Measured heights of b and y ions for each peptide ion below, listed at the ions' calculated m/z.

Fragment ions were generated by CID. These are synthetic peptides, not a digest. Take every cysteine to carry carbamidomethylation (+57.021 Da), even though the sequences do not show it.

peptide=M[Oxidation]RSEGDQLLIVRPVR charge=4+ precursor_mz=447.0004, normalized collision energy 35
152.576:1 "b2²⁺"
175.119:1 "y1"
176.452:1 "y4³⁺"
186.124:1 "y3²⁺"
196.092:1 "b3²⁺"
209.475:1 "y5³⁺"
247.169:1 "y6³⁺"
260.613:2 "b4²⁺"
264.174:1 "y4²⁺"
274.187:1 "y2"
284.864:2 "y7³⁺"
289.124:2 "b5²⁺"
304.144:2 "b2"
313.708:7 "y5²⁺"
322.559:4 "y8³⁺"
346.637:21 "b6²⁺"
365.245:8 "y9³⁺"
370.250:33 "y6²⁺"
391.176:1 "b3"
403.587:7 "y10³⁺"
410.666:23 "b7²⁺"
422.594:5 "y11³⁺"
426.793:100 "y7²⁺"
465.609:1 "y12³⁺"
467.208:19 "b8²⁺"
472.254:2 "b12³⁺"
483.335:38 "y8²⁺"
494.619:1 "y13³⁺"
504.605:1 "b13³⁺"
520.218:5 "b4"
523.750:7 "b9²⁺"
527.341:1 "y4"
546.653:2 "y14³⁺"
547.364:29 "y9²⁺"
577.240:4 "b5"
580.292:2 "b10²⁺"
604.877:4 "y10²⁺"
626.410:1 "y5"
629.827:1 "b11²⁺"
633.388:6 "y11²⁺"
692.267:5 "b6"
697.909:1 "y12²⁺"
739.494:1 "y6"
741.425:1 "y13²⁺"
756.404:1 "b13²⁺"
820.325:4 "b7"
852.578:1 "y7"
933.409:1 "b8"
965.662:1 "y8"
1046.494:1 "b9"

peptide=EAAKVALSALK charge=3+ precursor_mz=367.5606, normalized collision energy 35
130.602:1 "y2²⁺"
147.113:2 "y1"
166.121:1 "y3²⁺"
200.613:2 "b4²⁺"
201.087:1 "b2"
209.637:20 "y4²⁺"
250.147:1 "b5²⁺"
260.197:8 "y2"
266.179:23 "y5²⁺"
272.124:1 "b3"
285.666:1 "b6²⁺"
301.697:10 "y6²⁺"
331.234:18 "y3"
342.208:1 "b7²⁺"
351.231:14 "y7²⁺"
385.724:1 "b8²⁺"
400.219:1 "b4"
415.279:5 "y8²⁺"
418.266:82 "y4"
421.243:1 "b9²⁺"
450.797:7 "y9²⁺"
477.785:1 "b10²⁺"
486.316:1 "y10²⁺"
499.287:1 "b5"
531.350:100 "y5"
570.325:1 "b6"
602.387:8 "y6"
683.409:1 "b7"
701.456:1 "y7"
770.441:1 "b8"
841.478:1 "b9"

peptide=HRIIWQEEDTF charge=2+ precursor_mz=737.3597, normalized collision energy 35
267.134:5 "y2"
294.167:11 "b2"
382.161:2 "y3"
407.251:7 "b3"
417.740:3 "b6²⁺"
482.262:9 "b7²⁺"
511.203:3 "y4"
520.335:51 "b4"
546.783:18 "b8²⁺"
604.296:84 "b9²⁺"
640.246:8 "y5"
654.820:100 "b10²⁺"
706.415:35 "b5"
768.305:6 "y6"
834.473:28 "b6"
954.384:19 "y7"
963.516:19 "b7"
1067.468:2 "y8"
1092.558:13 "b8"
1180.552:3 "y9"
1207.585:12 "b9"
1308.633:1 "b10"
1336.653:2 "y10"

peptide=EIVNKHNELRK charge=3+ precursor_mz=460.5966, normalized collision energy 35
147.113:1 "y1"
152.111:1 "y2²⁺"
208.653:1 "y3²⁺"
243.134:5 "b2"
273.174:1 "y4²⁺"
303.214:1 "y2"
330.195:10 "y5²⁺"
342.202:2 "b3"
361.203:2 "b6²⁺"
398.725:16 "y6²⁺"
416.298:9 "y3"
418.225:9 "b7²⁺"
462.772:2 "y7²⁺"
482.746:4 "b8²⁺"
519.794:37 "y8²⁺"
545.341:6 "y4"
569.328:100 "y9²⁺"
584.340:1 "b5"
617.339:39 "b10²⁺"
659.383:7 "y5"
721.399:1 "b6"
796.442:2 "y6"
835.442:1 "b7"
924.537:1 "y7"

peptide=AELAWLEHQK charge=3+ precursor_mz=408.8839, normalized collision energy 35
138.089:1 "y2²⁺"
147.113:1 "y1"
201.087:11 "b2"
271.140:1 "y4²⁺"
275.171:1 "y2"
314.171:2 "b3"
327.682:1 "y5²⁺"
385.208:1 "b4"
412.230:1 "y3"
420.722:4 "y6²⁺"
456.240:13 "y7²⁺"
475.740:1 "b8²⁺"
512.782:100 "y8²⁺"
541.273:1 "y4"
571.287:1 "b5"
577.304:9 "y9²⁺"
654.357:1 "y5"
684.372:1 "b6"
813.414:1 "b7"
840.436:1 "y6"
911.473:1 "y7"

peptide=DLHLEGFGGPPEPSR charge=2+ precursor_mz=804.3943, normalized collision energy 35
262.151:1 "y2"
359.204:28 "y3"
366.177:34 "b3"
370.190:1 "y7²⁺"
435.211:1 "b8²⁺"
472.235:1 "y9²⁺"
479.261:20 "b4"
488.246:2 "y4"
500.746:1 "y10²⁺"
512.248:1 "b10²⁺"
565.267:1 "y11²⁺"
585.299:5 "y5"
608.304:35 "b5"
621.809:1 "y12²⁺"
665.325:16 "b6"
682.352:53 "y6"
690.339:100 "y13²⁺"
717.338:1 "b14²⁺"
739.373:30 "y7"
746.881:41 "y14²⁺"
796.395:49 "y8"
812.394:13 "b7"
869.415:21 "b8"
926.437:38 "b9"
943.463:19 "y9"
1000.485:79 "y10"
1023.489:3 "b10"
1120.542:2 "b11"
1129.527:75 "y11"
1242.611:50 "y12"
1249.585:41 "b12"
1346.638:1 "b13"
1379.670:2 "y13"
1433.670:4 "b14"

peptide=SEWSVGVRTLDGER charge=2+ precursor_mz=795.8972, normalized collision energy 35
304.162:2 "y2"
361.183:64 "y3"
403.161:2 "b3"
451.230:1 "b8²⁺"
473.259:3 "y8²⁺"
476.210:13 "y4"
490.193:3 "b4"
501.754:2 "b9²⁺"
551.304:4 "y10²⁺"
558.296:1 "b10²⁺"
589.262:5 "b5"
589.294:5 "y5"
594.820:3 "y11²⁺"
644.320:2 "b12²⁺"
646.283:7 "b6"
687.860:55 "y12²⁺"
690.342:6 "y6"
708.841:2 "b13²⁺"
745.352:3 "b7"
752.381:10 "y13²⁺"
846.443:2 "y7"
901.453:5 "b8"
945.511:3 "y8"
1002.500:8 "b9"
1002.533:8 "y9"
1101.601:1 "y10"
1115.584:19 "b10"
1188.633:1 "y11"
1230.611:100 "b11"
1287.633:1 "b12"
1374.712:1 "y12"
1416.675:9 "b13"